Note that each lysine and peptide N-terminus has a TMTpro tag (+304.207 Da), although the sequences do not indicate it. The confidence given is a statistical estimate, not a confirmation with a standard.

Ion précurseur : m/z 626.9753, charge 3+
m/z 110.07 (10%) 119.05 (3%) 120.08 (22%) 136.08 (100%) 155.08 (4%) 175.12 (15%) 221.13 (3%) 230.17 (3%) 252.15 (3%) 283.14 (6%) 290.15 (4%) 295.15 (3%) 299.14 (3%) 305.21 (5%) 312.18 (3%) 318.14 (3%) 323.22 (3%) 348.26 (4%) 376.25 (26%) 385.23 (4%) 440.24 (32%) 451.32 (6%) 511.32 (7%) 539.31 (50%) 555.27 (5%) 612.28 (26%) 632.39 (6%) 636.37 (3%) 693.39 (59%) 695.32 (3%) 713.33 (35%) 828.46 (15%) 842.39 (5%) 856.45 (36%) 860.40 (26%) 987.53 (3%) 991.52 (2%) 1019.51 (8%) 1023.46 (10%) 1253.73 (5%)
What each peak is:
mz,ion
175.12,y1 +R
312.18,y2 +H
440.24,y4 +GA
555.27,y5 +D
612.28,y6 +G
713.33,y7 +T
860.40,y8 +F
1023.46,y9 +Y
376.25,b1 +A
539.31,b2 +Y
636.37,b3 +P
693.39,b4 +G
856.45,b5 +Y
1019.51,b6 +Y
295.15,y2-NH3
695.32,y7-H2O
842.39,y8-H2O
348.26,a1
511.32,a2
828.46,a5
991.52,a6
155.08,internal-PG
318.14,internal-YPG
110.07,imm. H
120.08,imm. F
136.08,imm. Y
305.21,tag ion
Rank 1: AYPGYYFTGDGAHR
Probability correct: 99%
Close rivals: none in contention
PTMs: only the fixed ones | Calculated monoisotopic mass: 1877.9021 Da | Mass error: +1.0 ppm | Bond coverage: 12 of 13 | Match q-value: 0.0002 | Protein match: Acetyl-coenzyme A synthetase 2-like, mitochondrial (Acss1, Q99NB1) | Position in protein: 517-530 | Measured neutral mass: 1877.904 Da

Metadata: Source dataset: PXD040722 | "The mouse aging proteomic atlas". The sample originates from Mus musculus. Sample conditions: strain: C57BL/6J; genotype: wild type; mixed in run: ages 6, 15, 24 and 30 months. The peptides result from digestion with trypsin. Measurements were performed with Orbitrap Fusion Lumos as the instrument.